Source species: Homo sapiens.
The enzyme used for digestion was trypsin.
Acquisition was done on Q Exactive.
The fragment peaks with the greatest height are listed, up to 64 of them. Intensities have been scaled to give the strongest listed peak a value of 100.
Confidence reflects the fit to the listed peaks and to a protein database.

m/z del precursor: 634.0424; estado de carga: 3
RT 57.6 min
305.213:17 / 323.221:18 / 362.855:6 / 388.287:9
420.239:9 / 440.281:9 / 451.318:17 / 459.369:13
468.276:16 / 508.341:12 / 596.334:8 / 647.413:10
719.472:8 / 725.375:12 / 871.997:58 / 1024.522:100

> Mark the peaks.
451.318: y1+ +K(tmtpro); 508.341: y2+ +G; 468.276: b1+ +(tmtpro)-Y; 596.334: b2+ +Q; 725.375: b3+ +E; 1024.522: b6+ +ALD; 647.413: y3-NH3+; 440.281: a1+; 305.213: tag ion

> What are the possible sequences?
1) (tmtpro)-YQEALDVIRGK(tmtpro), probability 0.99

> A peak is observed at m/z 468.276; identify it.
The signal at m/z 468.276 is annotated b1+: the first residue (Y), charge 1+.